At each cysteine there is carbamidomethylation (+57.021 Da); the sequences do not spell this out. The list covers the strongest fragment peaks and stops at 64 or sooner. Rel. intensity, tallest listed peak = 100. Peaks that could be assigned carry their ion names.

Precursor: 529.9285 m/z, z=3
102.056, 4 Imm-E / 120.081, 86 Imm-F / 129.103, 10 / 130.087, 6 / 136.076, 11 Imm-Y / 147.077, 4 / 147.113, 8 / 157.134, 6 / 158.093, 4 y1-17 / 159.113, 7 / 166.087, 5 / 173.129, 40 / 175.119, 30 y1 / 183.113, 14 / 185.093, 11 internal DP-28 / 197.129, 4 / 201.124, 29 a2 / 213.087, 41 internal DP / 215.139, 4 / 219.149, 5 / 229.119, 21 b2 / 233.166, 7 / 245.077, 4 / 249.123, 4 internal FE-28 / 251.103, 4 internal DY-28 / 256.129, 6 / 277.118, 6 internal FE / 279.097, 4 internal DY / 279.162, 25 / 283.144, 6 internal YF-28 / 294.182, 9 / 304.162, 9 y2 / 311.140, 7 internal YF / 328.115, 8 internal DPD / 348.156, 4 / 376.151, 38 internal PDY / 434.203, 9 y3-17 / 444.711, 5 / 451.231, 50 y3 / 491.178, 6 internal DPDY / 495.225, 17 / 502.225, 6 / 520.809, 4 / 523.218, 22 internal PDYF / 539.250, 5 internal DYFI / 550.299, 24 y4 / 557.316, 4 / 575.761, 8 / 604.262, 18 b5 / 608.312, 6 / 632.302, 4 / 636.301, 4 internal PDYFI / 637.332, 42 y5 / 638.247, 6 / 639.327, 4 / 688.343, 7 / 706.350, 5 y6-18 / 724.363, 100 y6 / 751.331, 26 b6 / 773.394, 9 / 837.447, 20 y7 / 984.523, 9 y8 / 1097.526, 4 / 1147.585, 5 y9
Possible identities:
1. LDPDYFISSVFER (very high, 99%)
Mods: none
Elemental formula: C74H106N16O23
Calculated mass: 1586.7617 Da
Precursor mass error: +1.3 ppm
Matched intensity: 72%
Species: Homo sapiens
Precursor neutral mass: 1586.764 Da

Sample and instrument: Sampled organism(s): Homo sapiens. Experimental condition: material: kidney tissue; method: LC-MS/MS, Q Exactive HF. Protein digestion was performed with trypsin. Fragmented by HCD.